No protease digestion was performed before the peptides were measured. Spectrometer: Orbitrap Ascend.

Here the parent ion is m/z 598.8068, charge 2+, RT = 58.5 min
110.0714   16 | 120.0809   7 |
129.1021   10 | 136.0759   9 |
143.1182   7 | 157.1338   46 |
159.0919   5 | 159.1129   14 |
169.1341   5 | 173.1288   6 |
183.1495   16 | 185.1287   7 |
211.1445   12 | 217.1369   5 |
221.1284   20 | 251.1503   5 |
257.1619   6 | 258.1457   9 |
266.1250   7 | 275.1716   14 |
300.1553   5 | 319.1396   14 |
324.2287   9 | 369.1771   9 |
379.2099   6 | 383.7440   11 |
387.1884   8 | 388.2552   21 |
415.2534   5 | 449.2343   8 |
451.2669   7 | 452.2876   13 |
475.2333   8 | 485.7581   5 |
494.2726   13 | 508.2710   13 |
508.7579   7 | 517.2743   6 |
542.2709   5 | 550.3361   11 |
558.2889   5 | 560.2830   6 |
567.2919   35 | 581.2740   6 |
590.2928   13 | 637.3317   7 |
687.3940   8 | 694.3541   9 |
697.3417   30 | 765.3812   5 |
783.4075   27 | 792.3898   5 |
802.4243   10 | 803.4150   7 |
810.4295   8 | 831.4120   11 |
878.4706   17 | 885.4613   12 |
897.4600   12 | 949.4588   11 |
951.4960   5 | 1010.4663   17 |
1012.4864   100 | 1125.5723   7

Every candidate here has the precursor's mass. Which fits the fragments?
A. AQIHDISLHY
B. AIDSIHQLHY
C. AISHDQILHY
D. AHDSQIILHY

Candidate B. Matched b and y ions per candidate: 5 for A, 14 for B, 7 for C and 5 for D.

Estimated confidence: very strong, 99%
Assigned peaks:
1012.4864 y8
157.1338 a2
697.3417 y5
878.4706 b8
110.0714 H immonium
319.1396 y2
508.2710 b9^2
590.2928 precursor-NH3^2
897.4600 y7
136.0759 Y immonium
369.1771 b4-H2O
449.2343 y7^2
387.1884 b4
810.4295 y6
266.1250 int(HQ)
185.1287 b2
1125.5723 y9
637.3317 b6
379.2099 int(IHQ)
560.2830 y4
542.2709 y4-H2O
300.1553 b3
251.1503 int(IH)
Looks chimeric with: TFM(ox)DHVLRY, charge 2, m/z 599.29; its peaks: y3 451.2669, y4 550.3361, y5 687.3940, y6 802.4243, y7 949.4588